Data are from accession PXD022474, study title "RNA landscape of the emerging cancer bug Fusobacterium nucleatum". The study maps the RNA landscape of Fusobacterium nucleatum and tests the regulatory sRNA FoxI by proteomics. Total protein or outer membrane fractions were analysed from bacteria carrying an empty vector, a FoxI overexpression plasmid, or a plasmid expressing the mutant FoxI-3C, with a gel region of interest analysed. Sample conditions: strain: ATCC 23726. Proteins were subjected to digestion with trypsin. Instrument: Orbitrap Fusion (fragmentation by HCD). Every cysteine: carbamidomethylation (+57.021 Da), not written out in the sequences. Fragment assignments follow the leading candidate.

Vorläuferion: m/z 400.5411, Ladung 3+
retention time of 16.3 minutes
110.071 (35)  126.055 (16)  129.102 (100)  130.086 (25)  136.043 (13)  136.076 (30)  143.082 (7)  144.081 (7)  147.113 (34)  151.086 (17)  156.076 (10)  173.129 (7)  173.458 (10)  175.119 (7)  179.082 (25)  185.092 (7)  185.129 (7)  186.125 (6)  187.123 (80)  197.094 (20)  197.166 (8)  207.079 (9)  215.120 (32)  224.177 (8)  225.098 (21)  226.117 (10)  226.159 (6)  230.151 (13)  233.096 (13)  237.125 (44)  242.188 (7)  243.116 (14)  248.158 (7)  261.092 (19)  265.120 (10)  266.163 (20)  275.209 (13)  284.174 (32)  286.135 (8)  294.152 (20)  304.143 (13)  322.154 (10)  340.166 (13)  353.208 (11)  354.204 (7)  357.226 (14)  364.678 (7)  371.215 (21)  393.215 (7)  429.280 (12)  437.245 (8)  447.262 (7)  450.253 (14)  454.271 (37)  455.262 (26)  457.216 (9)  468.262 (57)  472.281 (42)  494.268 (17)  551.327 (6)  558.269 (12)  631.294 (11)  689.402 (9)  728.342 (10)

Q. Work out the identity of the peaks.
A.
147.113 y1
284.174 y2
468.262 y4
631.294 y5
728.342 y6
364.678 y6^2
242.188 b2
472.281 b4
129.102 y1-H2O
130.086 y1-NH3
266.163 y2-H2O
450.253 y4-H2O
226.117 y4-NH3^2
224.177 b2-H2O
354.204 b3-NH3
454.271 b4-H2O
455.262 b4-NH3
551.327 b5-H2O
304.143 int. PSH-H2O
322.154 int. PSH
110.071 imm(H)

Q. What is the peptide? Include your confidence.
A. KLETPM[+31.9898]PSHK
Conf.: probable, 90%
Not ruled out: none found

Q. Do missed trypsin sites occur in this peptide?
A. Total missed: 1 (after K1).